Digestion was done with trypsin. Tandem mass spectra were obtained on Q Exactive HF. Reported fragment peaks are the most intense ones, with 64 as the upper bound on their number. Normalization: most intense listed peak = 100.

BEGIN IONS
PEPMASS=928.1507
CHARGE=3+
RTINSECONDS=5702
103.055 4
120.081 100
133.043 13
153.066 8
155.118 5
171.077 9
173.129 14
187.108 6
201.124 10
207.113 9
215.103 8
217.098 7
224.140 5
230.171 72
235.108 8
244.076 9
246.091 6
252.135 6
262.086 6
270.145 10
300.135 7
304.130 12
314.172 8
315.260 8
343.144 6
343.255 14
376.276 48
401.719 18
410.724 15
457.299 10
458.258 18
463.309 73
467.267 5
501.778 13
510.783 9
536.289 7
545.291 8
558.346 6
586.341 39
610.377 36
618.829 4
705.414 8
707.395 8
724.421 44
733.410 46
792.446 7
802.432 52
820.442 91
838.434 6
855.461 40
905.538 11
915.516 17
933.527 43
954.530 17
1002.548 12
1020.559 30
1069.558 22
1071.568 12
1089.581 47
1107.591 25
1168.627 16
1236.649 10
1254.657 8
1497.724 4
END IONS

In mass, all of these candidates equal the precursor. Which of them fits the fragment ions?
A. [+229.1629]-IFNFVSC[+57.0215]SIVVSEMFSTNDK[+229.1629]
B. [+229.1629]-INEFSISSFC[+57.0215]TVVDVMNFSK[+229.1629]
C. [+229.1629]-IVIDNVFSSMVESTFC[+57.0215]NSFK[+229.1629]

The answer is [+229.1629]-INEFSISSFC[+57.0215]TVVDVMNFSK[+229.1629], option B.

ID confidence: near certain, 99%
Fragment assignments: 120.081 is imm(F), 133.043 is imm(C(cam)), 173.129 is int(SI-CO), 187.108 is int(VD-CO), 201.124 is int(SI), 207.113 is int(FS-CO), 215.103 is int(VD), 217.098 is int(FS-H2O), 230.171 is whole tag, 235.108 is int(FS), 244.076 is int(C[+57.0215]T-H2O), 246.091 is int(MN), 262.086 is int(C[+57.0215]T), 314.172 is int(VVD), 315.260 is a1, 343.255 is b1, 376.276 is y1, 457.299 is b2, 463.309 is y2, 558.346 is a3, 586.341 is b3, 610.377 is y3, 705.414 is a4, 707.395 is y4-NH3, 724.421 is y4, 733.410 is b4, 792.446 is a5, 802.432 is b5-H2O, 820.442 is b5, 855.461 is y5, 915.516 is b6-H2O, 933.527 is b6, 954.530 is y6, 1002.548 is b7-H2O, 1020.559 is b7, 1069.558 is y7, 1089.581 is b8-H2O, 1107.591 is b8, 1168.627 is y8, 1236.649 is b9-H2O, 1254.657 is b9, 1497.724 is b11-H2O